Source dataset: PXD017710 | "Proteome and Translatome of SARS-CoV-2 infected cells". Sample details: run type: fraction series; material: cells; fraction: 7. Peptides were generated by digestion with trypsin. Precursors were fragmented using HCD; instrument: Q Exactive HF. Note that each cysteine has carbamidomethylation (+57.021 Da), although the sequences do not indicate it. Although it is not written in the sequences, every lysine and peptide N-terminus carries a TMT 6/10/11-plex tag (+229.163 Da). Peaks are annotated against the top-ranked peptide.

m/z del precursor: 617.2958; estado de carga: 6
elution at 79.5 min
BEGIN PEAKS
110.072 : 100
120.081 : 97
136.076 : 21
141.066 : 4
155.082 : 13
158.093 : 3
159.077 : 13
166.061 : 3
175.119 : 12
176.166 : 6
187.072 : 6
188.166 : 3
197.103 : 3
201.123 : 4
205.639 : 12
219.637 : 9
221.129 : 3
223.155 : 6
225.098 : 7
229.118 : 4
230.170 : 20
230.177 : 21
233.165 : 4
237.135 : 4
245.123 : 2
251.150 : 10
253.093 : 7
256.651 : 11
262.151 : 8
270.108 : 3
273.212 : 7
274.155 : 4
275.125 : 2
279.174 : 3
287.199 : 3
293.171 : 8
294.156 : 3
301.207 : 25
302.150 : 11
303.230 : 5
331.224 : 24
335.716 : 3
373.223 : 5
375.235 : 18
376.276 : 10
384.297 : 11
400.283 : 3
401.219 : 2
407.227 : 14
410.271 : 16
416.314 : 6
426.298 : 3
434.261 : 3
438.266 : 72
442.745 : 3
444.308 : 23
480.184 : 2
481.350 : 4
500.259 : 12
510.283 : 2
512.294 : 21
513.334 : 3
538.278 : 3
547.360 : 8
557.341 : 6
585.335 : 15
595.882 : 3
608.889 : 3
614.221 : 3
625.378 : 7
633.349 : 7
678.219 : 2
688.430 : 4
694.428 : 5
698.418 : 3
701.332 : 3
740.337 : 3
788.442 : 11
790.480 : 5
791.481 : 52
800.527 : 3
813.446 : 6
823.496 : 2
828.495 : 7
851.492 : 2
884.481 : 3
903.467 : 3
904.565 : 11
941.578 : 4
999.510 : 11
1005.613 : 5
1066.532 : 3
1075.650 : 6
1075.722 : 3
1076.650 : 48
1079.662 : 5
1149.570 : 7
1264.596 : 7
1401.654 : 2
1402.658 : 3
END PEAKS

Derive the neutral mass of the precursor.
3697.731 Da. Working: subtract the proton mass 1.00728 from the m/z, then multiply by 6.

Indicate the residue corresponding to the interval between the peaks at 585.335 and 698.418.
The separation is 113.083, consistent with leucine or isoleucine (L/I) at residue mass 113.084.

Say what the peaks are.
- y1, 175.119
- y2, 262.151
- y3, 375.235
- y4, 512.294
- y4^2, 256.651
- y5, 625.378
- y6, 788.442
- y7, 903.467
- y8, 1066.532
- b1, 301.207
- b2, 438.266
- b2^2, 219.637
- b3, 585.335
- b3^2, 293.171
- b4, 698.418
- b5, 813.446
- b5^2, 407.227
- b6, 884.481
- b6^2, 442.745
- b7, 999.510
- b7^2, 500.259
- y1-NH3, 158.093
- y2-NH3, 245.123
- y9-CH4SO, 1149.570
- y10-CH4SO, 1264.596
- y11-CH4SO, 1401.654
- a1, 273.212
- a2, 410.271
- a3, 557.341
- internal-GT-H2O, 141.066
- internal-PG, 155.082
- internal-GT, 159.077
- internal-DA, 187.072
- internal-HS-CO, 197.103
- internal-IS, 201.123
- internal-LH-CO, 223.155
- internal-HS, 225.098
- internal-LD, 229.118
- internal-VH, 237.135
- internal-LH, 251.150
- internal-HD, 253.093
- internal-DPG, 270.108
- internal-HH, 275.125
- internal-PGF, 302.150
- internal-PGFV, 401.219
- internal-PGFVH, 538.278
- imm(H), 110.072
- imm(F), 120.081
- imm(Y), 136.076
- intact tag, 230.170
- y11-CH4SO M+1, 1402.658

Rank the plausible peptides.
AHFLDADPGFVHSDGTISHHDM[+15.9949]YDYLHLSR - very strong

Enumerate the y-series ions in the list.
y1, y2, y3, y4, y5, y6, y7 and y8.